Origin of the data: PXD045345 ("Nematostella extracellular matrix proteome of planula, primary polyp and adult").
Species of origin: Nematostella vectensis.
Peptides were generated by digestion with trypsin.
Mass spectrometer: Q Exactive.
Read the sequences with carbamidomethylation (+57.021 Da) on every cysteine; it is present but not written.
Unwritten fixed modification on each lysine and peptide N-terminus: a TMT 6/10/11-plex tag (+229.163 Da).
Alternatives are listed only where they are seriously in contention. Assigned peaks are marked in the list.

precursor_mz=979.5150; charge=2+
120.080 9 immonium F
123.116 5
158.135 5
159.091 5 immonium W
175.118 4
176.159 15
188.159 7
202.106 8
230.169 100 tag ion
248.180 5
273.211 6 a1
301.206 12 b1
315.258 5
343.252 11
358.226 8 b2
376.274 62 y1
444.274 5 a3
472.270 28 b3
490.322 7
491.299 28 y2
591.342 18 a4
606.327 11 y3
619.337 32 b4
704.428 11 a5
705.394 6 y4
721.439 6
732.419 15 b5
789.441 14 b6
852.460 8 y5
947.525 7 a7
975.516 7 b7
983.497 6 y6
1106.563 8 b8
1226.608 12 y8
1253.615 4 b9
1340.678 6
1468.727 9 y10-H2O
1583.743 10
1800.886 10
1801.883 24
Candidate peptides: {"AGNFIGWMFVDDK": "very high"}
Elemental formula: C86[13C]8H138N18[15N]2O23S
Error: -1.0 ppm
Bonds covered: 12 of 12
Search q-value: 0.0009
Protein: Staphylococcal nuclease domain-containing protein 1 (NEMVEDRAFT_v1g183195, A7RXU0)
Species: Nematostella vectensis
Precursor neutral mass: 1957.015 Da